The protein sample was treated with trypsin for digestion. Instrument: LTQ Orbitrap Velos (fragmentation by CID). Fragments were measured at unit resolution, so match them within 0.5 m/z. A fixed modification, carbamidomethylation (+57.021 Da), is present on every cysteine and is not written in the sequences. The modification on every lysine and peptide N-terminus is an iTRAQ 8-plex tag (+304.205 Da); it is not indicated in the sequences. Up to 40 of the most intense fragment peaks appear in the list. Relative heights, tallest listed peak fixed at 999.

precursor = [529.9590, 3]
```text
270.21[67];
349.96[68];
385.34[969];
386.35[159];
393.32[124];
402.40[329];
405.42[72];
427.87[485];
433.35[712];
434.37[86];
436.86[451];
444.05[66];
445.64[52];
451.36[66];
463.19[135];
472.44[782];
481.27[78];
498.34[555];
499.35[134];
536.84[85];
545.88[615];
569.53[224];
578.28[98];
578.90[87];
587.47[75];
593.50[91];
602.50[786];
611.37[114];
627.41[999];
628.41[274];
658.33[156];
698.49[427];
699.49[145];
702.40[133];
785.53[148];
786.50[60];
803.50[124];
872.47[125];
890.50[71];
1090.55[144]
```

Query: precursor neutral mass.
(m/z − 1.00728) × 3 = 1586.855 Da.

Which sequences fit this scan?
GAPGDTSAELPLR 0.99

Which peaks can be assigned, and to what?
* 270.21 = y2-H2O+
* 349.96 = y6++
* 385.34 = y3+
* 386.35 = y3+ 13C
* 393.32 = y7++ or b6-H2O++
* 402.40 = b6++
* 405.42 = a2+
* 433.35 = b2+
* 434.37 = b2+ 13C
* 436.86 = b7-H2O++
* 444.05 = y8++
* 472.44 = b8-H2O++
* 481.27 = b8++
* 498.34 = y4+
* 499.35 = y4+ 13C
* 536.84 = b9-H2O++
* 545.88 = b9++
* 569.53 = y11-H2O++ or b4-H2O+
* 578.28 = y11++
* 587.47 = b4+
* 593.50 = b10-H2O++
* 602.50 = b10++
* 627.41 = y5+
* 628.41 = y5+ 13C
* 698.49 = y6+
* 699.49 = y6+ 13C
* 702.40 = b5+
* 785.53 = y7+
* 786.50 = y7+ 13C
* 803.50 = b6+
* 872.47 = b7-H2O+
* 890.50 = b7+
* 1090.55 = b9+